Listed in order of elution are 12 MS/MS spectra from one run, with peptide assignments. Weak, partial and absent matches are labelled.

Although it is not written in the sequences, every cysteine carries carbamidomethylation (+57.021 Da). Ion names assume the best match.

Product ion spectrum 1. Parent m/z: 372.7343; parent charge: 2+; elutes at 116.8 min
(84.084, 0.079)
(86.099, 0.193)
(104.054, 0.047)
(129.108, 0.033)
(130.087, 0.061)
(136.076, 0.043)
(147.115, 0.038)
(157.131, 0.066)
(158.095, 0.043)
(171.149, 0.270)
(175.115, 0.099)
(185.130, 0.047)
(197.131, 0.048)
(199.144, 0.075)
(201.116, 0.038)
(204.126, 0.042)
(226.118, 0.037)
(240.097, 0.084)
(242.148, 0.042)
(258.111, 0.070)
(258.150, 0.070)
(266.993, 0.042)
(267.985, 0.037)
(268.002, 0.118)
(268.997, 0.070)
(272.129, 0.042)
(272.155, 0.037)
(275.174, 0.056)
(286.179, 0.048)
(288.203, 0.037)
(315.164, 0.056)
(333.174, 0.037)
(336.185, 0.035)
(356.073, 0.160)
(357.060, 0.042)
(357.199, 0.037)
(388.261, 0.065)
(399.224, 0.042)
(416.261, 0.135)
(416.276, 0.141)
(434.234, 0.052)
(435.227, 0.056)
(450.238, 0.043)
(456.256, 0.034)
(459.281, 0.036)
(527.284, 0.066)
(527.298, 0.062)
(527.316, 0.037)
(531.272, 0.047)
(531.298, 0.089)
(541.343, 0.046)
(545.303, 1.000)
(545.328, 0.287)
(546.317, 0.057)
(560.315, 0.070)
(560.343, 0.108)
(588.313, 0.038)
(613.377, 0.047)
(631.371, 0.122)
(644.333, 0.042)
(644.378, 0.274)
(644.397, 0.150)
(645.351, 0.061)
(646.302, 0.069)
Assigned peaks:
147.115  y1 +K
275.174  y2 +Q
388.261  y3 +L
560.343  y5 +TA
631.371  y6 +A
185.130  b2 +LA
286.179  b3 +T
130.087  y1-NH3
258.150  y2-NH3
272.155  y5-NH3^2+
613.377  y6-H2O
157.131  a2
84.084  imm. K-NH3
86.099  imm. L/I
Best hit: LATALQK, high, 95%

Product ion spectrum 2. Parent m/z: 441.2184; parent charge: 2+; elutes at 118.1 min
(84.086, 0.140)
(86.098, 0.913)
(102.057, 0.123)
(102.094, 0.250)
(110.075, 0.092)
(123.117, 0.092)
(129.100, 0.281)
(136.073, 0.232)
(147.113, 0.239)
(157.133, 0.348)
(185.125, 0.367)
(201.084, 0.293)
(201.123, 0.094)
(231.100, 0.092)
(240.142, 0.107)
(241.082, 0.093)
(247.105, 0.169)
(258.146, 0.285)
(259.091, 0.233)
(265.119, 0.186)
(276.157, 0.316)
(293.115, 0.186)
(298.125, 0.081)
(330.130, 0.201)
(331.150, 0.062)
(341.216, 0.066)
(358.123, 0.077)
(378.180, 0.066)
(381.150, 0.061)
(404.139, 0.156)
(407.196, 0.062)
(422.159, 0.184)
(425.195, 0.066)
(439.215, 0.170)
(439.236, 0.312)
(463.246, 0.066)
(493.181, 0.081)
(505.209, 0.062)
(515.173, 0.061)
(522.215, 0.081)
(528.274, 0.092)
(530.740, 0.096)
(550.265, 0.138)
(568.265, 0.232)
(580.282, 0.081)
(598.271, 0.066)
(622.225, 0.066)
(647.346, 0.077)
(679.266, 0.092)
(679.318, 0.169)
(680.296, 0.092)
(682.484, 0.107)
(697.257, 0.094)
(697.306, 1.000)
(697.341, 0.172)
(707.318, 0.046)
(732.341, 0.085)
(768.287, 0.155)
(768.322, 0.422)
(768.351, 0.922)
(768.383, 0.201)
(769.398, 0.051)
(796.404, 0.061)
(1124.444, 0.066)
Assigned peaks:
147.113  y1 +K
276.157  y2 +E
439.215  y3 +Y
568.265  y4 +E
697.306  y5 +E
768.351  y6 +A
185.125  b2 +LA
129.100  y1-H2O
258.146  y2-H2O
550.265  y4-H2O
425.195  b4-H2O
157.133  a2
201.084  AE internal
231.100  EE-CO internal
241.082  EE-H2O internal
259.091  EE internal
265.119  EY-CO internal
293.115  EY internal
330.130  AEE internal
422.159  EEY internal
86.098  imm. L/I
102.057  imm. E
136.073  imm. Y
Best hit: LAEEYEK, high, 95%

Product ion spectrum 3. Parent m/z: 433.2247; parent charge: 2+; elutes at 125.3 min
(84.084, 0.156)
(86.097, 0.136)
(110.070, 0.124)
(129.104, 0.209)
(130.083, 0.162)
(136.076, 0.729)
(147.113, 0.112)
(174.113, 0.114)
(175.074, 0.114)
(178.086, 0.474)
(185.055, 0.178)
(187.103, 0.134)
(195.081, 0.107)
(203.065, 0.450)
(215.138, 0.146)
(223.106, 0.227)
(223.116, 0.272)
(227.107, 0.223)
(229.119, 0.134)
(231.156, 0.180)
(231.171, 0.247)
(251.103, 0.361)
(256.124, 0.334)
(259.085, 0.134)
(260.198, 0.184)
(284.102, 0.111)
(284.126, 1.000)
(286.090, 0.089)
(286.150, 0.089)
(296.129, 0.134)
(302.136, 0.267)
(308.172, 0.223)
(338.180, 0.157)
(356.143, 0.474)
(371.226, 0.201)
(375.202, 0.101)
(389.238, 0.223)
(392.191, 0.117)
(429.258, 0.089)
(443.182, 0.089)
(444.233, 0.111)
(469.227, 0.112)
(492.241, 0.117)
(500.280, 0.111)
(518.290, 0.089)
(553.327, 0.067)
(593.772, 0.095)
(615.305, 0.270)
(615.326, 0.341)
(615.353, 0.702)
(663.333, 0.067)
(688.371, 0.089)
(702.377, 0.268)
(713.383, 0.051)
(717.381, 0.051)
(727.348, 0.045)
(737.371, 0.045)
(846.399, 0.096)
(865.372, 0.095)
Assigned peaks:
147.113  y1 +K
260.198  y2 +I
389.238  y3 +E
518.290  y4 +E
615.326  y5 +P
308.172  y5^2+
702.377  y6 +S
251.103  b2 +YS
129.104  y1-H2O
130.083  y1-NH3
371.226  y3-H2O
500.280  y4-H2O
223.106  a2
356.143  PEE internal
443.182  SPEE internal
469.227  PEEI internal
86.097  imm. L/I
136.076  imm. Y
Best hit: YSPEEIK, high, 90%
Organism: Xenopus laevis

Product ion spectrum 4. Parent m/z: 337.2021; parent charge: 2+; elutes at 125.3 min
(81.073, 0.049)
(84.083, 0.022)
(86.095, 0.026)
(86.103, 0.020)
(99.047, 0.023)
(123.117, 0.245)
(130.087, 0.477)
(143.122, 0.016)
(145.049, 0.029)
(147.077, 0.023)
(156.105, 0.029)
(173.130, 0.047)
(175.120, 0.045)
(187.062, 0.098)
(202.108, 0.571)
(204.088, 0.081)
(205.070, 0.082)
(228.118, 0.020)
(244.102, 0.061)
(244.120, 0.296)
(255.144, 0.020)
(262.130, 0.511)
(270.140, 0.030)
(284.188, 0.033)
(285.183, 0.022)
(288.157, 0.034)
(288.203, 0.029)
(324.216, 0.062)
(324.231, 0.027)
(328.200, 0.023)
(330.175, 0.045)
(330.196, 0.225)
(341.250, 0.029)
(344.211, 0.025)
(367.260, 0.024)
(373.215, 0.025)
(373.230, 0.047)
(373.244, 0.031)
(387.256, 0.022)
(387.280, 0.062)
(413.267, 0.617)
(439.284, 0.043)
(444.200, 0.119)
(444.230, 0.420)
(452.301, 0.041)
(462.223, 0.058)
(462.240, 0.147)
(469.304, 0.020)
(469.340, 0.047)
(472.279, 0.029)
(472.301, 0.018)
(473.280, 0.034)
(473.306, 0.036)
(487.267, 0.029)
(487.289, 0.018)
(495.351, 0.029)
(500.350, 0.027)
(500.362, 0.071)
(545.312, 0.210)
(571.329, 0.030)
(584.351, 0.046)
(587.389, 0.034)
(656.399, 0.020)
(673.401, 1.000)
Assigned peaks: -
Best hit: no peptide assigned

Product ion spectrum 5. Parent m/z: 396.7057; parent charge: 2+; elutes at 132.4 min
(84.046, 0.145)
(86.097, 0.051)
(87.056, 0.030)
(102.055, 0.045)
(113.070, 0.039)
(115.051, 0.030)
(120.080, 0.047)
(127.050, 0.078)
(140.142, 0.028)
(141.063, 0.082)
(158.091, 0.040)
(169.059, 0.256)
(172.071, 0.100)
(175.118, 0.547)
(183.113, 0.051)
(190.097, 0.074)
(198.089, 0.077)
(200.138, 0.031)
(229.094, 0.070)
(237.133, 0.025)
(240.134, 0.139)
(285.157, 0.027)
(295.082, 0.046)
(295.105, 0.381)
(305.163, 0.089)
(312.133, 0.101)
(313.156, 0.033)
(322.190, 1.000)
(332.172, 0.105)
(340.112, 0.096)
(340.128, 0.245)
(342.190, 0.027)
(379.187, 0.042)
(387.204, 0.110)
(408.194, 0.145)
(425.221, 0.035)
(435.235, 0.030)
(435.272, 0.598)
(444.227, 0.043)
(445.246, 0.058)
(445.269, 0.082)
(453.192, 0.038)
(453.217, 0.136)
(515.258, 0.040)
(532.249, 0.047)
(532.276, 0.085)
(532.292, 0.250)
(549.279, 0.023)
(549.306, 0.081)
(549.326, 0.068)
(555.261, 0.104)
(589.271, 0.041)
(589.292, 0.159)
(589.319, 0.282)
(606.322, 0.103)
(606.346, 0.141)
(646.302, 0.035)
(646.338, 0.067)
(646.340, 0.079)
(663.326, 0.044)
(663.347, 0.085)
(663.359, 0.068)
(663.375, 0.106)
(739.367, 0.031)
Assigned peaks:
175.118  y1 +R
322.190  y2 +F
435.272  y3 +L
549.306  y4 +N
606.346  y5 +G
663.359  y6 +G
332.172  y6^2+
158.091  y1-NH3
305.163  y2-NH3
532.292  y4-NH3
589.319  y5-NH3
646.338  y6-NH3
169.059  b2-H2O
340.128  b4-H2O
453.217  b5-H2O
102.055  a1
115.051  GG internal
172.071  GN internal
229.094  GGN internal
285.157  GNL internal
84.046  imm. E-H2O
86.097  imm. L/I
87.056  imm. N
120.080  imm. F
Best hit: EGGNLFR, high, 95%
Organism: Xenopus laevis

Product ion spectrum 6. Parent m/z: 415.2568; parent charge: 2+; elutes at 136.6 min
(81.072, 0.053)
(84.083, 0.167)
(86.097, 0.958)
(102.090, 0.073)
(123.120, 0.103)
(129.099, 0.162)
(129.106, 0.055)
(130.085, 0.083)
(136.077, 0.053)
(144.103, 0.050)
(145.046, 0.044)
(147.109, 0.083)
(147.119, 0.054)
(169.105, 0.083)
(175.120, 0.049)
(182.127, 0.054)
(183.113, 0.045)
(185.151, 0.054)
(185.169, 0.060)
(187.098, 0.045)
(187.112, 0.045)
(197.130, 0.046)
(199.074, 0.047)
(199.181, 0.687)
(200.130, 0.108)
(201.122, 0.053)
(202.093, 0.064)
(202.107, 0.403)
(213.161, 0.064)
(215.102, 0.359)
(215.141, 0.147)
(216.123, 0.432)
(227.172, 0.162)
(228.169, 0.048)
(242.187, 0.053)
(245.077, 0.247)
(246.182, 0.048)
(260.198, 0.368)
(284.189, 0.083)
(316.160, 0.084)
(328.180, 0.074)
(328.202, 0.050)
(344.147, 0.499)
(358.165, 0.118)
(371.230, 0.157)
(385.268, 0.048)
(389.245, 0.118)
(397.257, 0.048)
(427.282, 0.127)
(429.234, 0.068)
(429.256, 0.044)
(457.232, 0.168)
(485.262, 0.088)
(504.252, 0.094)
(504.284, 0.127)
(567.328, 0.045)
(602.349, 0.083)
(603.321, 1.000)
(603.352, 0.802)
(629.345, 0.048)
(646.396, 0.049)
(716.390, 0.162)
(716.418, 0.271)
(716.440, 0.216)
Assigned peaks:
147.109  y1 +K
260.198  y2 +L
389.245  y3 +E
504.252  y4 +D
603.321  y5 +V
716.418  y6 +I
227.172  b2 +II
129.099  y1-H2O
130.085  y1-NH3
242.187  y2-H2O
371.230  y3-H2O
199.181  a2
328.180  IVD internal
86.097  imm. L/I
Best hit: IIVDELK, high, 95%

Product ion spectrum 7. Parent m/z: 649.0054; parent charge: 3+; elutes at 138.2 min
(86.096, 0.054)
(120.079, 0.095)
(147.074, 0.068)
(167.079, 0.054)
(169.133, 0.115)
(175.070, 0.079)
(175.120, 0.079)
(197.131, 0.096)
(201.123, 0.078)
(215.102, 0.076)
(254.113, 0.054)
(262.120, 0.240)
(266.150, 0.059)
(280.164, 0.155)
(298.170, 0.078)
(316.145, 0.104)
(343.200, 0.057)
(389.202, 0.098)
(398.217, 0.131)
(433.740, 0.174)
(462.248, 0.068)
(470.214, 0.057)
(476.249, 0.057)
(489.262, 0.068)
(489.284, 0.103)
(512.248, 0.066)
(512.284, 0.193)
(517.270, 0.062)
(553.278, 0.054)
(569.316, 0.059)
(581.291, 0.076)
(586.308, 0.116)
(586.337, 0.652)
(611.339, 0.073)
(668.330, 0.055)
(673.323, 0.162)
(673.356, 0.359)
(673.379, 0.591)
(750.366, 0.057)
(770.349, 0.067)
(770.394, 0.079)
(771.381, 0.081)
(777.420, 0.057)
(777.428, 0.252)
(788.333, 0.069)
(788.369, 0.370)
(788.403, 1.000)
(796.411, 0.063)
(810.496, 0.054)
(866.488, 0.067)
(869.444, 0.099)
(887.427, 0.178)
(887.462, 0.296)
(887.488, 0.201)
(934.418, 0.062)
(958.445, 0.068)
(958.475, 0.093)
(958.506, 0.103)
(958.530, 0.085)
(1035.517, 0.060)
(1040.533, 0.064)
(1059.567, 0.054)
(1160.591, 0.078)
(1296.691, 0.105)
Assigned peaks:
175.120  y1 +R
489.284  y4 +SNL
586.337  y5 +P
673.356  y6 +S
788.403  y7 +D
887.462  y8 +V
958.506  y9 +A
1059.567  y10 +T
1160.591  y11 +T
175.070  b2 +SS
569.316  y5-NH3
770.394  y7-H2O
771.381  y7-NH3
869.444  y8-H2O
254.113  b3-H2O
668.330  b7-H2O
1040.533  b11-H2O
147.074  a2
169.133  PV-CO internal
197.131  PV internal
201.123  VT internal
215.102  VD internal
512.284  PVTVD internal
611.339  PVTVDV internal
86.096  imm. L/I
Best hit: SSPVTVDVTTAVDSPSNLR, very high, 99%

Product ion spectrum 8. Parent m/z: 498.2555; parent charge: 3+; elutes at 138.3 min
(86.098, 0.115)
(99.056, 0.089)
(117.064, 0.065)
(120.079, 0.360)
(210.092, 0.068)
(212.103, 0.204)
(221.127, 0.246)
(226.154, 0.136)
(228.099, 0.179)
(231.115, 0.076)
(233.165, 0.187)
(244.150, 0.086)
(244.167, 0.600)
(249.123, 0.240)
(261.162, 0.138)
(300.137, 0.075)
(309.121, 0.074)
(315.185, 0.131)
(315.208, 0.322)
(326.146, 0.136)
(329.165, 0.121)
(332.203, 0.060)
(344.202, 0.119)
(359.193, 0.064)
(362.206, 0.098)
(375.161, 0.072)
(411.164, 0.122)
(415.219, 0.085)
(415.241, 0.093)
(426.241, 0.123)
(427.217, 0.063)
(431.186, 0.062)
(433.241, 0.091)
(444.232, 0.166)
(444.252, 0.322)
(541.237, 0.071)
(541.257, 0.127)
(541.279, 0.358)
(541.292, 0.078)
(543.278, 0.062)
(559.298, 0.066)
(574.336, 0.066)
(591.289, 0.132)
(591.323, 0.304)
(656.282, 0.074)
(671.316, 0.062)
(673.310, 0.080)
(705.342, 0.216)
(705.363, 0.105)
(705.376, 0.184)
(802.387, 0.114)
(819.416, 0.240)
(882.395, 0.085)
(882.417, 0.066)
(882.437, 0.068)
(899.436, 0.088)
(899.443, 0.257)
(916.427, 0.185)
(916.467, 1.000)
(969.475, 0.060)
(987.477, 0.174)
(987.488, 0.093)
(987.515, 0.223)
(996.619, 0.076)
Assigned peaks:
244.167  y2 +PK
315.208  y3 +A
444.252  y4 +E
591.323  y5 +F
705.363  y6 +N
819.416  y7 +N
916.467  y8 +P
987.488  y9 +A
226.154  y2-H2O
426.241  y4-H2O
427.217  y4-NH3
802.387  y7-NH3
899.436  y8-NH3
228.099  b3-H2O
559.298  b6-H2O
117.064  a2
212.103  PN internal
221.127  TF-CO internal
231.115  TF-H2O internal
233.165  FL-CO internal
249.123  TF internal
261.162  FL internal
326.146  PNN internal
332.203  FLA internal
673.310  PNNFEA internal
86.098  imm. L/I
120.079  imm. F
Best hit: GSTFLAPNNFEAPK, very high, 99%

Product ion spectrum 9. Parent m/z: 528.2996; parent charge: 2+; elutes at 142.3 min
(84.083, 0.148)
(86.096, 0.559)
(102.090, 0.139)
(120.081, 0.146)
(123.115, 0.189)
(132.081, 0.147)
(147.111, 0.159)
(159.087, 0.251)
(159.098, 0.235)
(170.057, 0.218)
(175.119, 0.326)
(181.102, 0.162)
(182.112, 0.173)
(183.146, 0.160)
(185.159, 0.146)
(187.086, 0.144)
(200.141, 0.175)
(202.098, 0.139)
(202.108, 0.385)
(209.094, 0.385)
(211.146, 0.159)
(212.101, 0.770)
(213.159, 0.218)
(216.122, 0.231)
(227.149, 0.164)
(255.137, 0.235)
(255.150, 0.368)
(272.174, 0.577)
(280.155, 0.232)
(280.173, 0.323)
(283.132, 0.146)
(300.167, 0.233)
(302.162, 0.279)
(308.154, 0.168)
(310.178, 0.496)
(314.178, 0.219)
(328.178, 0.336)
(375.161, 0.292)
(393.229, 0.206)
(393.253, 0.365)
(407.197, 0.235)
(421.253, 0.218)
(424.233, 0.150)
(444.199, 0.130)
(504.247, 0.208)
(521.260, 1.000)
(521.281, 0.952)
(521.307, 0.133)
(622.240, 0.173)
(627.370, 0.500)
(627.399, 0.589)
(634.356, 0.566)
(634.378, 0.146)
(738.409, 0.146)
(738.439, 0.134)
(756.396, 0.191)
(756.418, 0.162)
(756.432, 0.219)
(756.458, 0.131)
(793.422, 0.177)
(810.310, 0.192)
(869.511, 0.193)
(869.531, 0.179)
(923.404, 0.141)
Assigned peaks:
175.119  y1 +R
627.370  y5
756.432  y6 +E
869.511  y7 +L
300.167  b2 +WL
738.409  y6-H2O
159.087  a1
272.174  a2
86.096  imm. L/I
Best hit: WLEPLLER, high, 90%

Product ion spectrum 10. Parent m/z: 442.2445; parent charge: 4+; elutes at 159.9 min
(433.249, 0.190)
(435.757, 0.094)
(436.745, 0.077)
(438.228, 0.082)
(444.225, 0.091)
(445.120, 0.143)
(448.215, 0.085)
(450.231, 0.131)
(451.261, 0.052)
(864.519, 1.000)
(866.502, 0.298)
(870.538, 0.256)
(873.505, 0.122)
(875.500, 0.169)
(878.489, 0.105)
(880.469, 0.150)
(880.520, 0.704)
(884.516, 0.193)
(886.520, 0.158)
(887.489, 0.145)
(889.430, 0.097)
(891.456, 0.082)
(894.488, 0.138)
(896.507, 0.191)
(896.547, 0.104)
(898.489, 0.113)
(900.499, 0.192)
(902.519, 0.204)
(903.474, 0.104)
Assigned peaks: -
Best hit: no peptide assigned

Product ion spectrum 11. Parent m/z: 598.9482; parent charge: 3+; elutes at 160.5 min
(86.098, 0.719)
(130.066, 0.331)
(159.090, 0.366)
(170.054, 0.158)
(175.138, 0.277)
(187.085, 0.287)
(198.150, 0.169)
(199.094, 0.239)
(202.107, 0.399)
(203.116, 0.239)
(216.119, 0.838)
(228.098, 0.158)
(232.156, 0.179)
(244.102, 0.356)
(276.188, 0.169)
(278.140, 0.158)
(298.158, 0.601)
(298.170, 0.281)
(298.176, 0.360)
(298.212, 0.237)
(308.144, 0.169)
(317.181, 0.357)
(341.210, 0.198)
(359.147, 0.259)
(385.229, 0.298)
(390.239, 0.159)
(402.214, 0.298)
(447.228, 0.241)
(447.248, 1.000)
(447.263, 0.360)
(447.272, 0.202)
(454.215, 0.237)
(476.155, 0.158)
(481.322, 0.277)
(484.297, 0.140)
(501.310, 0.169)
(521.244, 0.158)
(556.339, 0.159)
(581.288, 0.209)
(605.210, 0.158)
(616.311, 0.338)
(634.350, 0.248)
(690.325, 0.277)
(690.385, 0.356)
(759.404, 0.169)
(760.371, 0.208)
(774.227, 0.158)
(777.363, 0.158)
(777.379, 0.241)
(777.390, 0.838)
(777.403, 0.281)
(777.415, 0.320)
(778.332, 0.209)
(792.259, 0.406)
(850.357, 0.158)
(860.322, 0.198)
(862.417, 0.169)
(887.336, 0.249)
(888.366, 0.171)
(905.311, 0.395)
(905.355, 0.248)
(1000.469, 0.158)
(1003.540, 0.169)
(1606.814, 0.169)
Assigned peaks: -
Best hit: unidentified

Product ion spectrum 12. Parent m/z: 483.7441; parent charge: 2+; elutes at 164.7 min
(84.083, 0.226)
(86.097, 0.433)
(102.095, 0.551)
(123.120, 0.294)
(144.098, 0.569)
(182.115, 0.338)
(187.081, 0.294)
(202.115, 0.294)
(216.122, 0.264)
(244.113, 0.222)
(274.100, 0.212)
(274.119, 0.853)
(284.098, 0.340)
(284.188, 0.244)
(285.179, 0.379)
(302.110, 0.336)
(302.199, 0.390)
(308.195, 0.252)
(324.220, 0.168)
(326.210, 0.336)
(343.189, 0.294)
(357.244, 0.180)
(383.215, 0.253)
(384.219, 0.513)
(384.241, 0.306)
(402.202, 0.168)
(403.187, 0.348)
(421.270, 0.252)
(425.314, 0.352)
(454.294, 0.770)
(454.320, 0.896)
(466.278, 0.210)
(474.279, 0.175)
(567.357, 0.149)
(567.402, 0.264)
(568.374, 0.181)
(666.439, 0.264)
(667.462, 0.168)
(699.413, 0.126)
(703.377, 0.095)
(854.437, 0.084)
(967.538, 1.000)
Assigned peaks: -
Best hit: not identified

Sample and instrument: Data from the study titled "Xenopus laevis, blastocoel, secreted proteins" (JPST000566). Sample source (organism): Xenopus laevis. Proteome analysis of blastocoel fluid from Xenopus laevis embryos to identify secreted proteins, using sensitive nanoLC-MS/MS with miniaturized spray columns. For digestion, trypsin was used.